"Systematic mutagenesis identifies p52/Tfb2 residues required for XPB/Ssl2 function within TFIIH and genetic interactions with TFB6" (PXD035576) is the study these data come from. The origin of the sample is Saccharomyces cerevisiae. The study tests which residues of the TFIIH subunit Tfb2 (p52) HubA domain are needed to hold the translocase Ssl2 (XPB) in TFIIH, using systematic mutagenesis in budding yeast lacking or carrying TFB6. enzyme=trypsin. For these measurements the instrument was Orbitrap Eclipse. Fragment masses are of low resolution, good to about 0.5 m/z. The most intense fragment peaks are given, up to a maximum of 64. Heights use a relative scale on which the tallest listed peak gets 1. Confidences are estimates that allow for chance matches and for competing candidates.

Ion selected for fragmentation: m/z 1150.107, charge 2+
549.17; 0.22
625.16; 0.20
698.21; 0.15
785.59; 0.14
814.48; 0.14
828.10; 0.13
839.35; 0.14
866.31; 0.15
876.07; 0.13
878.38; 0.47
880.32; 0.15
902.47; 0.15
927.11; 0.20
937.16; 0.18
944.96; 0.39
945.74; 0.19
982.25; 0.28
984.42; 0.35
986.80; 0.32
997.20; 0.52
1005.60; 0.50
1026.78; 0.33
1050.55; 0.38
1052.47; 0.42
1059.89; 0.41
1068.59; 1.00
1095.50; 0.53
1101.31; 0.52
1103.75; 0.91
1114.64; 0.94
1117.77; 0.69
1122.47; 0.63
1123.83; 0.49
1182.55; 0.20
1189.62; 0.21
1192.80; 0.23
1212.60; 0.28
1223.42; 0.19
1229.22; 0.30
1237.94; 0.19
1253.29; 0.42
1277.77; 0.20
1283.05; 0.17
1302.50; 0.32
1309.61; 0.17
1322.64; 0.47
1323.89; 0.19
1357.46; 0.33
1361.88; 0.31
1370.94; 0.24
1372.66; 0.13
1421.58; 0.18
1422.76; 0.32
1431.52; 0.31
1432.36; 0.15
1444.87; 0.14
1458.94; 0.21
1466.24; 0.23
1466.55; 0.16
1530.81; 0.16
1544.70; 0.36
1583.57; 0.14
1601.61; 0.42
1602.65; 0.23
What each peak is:
y(4) 549.17
y(7) +DDV 878.38
y(10) +LVV 1189.62
y(11) +L 1302.50
y(12) +E 1431.52
y(13) +V 1530.81
y(14) +A 1601.61
y(20)++ 1114.64
b(7) 698.21
b(10) +AVE 997.20
b(12) +LL 1223.42
b(13) +V 1322.64
b(14) +V 1421.58
y(12) isotope 1432.36
y(14) isotope 1602.65
Candidates, best first:
- ALEGDLVAVELLVVDDVWESK (secure)
PTMs: none
Theoretical neutral mass: 2298.1995 Da
Intensity explained: 25%
Backbone bonds with an ion: 10 of 20
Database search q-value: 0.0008
From protein: Protein SSD1 (SSD1, P24276)
Species: Saccharomyces cerevisiae